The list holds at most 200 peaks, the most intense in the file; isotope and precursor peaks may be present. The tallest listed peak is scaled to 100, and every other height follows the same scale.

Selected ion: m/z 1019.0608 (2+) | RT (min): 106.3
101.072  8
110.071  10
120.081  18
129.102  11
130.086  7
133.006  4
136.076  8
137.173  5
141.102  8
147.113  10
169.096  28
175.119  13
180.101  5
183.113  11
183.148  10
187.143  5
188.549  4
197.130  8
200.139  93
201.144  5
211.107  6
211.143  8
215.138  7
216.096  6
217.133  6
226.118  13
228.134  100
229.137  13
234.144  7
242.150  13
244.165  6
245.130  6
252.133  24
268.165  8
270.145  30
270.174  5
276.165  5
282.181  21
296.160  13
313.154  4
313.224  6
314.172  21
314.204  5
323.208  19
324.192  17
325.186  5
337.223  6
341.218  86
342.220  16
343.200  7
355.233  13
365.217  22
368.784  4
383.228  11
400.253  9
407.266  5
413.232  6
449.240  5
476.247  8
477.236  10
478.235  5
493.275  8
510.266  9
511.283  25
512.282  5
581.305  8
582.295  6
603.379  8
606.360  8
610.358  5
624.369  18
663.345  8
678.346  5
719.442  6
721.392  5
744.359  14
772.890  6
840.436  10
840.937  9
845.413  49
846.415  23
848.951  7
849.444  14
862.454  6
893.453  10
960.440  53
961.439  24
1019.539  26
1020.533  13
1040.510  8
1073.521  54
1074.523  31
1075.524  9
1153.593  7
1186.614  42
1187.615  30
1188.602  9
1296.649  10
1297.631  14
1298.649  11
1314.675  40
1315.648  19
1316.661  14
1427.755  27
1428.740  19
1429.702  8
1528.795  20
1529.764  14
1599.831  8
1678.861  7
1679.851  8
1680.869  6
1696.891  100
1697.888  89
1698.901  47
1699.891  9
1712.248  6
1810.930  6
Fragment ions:
  101.072 imm Q
  120.081 imm F
  136.076 imm Y
  141.102 int. PA-CO
  169.096 int. PA
  175.119 y1
  183.148 int. LP-CO
  187.143 int. TL-CO
  197.130 int. TL-H2O
  200.139 a2
  201.144 a2 isotope
  211.107 b2-NH3
  211.143 int. LP
  215.138 int. TL
  228.134 b2
  229.137 b2 isotope
  242.150 int. LQ
  252.133 int. PAT-H2O
  270.145 int. PAT
  276.165 y2
  282.181 int. LPA
  313.224 a3
  323.208 b3-H2O
  324.192 b3-NH3
  341.218 b3
  342.220 b3 isotope
  355.233 int. LQL
  383.228 int. LPAT
  510.266 y4
  511.283 int. PATLQ
  512.282 int. PATLQ isotope
  581.305 y5
  610.358 b6
  624.369 int. PATLQL
  744.359 y6
  840.436 y15-NH3++
  840.937 y15-NH3++ isotope
  845.413 y7
  846.415 y7 isotope
  848.951 y15++
  960.440 y8
  961.439 y8 isotope
  1073.521 y9
  1074.523 y9 isotope
  1075.524 y9 2nd isotope
  1186.614 y10
  1187.615 y10 isotope
  1296.649 y11-H2O
  1297.631 y11-NH3
  1314.675 y11
  1427.755 y12
  1528.795 y13
  1599.831 y14
  1678.861 y15-H2O
  1679.851 y15-NH3
  1696.891 y15
  1697.888 y15 isotope
  1698.901 y15 2nd isotope
  1699.891 y15 3rd isotope
Likeliest peptide: NLLPATLQLIDTYASFTR
Confidence in the match: 99%
Other possibilities: none close
Modified residues: none; Precursor error: +6.3 ppm; Backbone bonds with an ion: 15 of 17; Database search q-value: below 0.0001; Protein match: E3 ubiquitin-protein ligase UBR4 (UBR4, Q5T4S7); Location: 1157-1174; Protein's organism: Homo sapiens; Precursor neutral mass: 2036.107 Da

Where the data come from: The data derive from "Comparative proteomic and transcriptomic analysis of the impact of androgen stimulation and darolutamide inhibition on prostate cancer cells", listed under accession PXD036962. Organism: Homo sapiens. Conditions of this sample: strain: VCaP; material: prostate cancer cell line. Proteolysis: trypsin. Acquisition: HCD on Q Exactive Plus.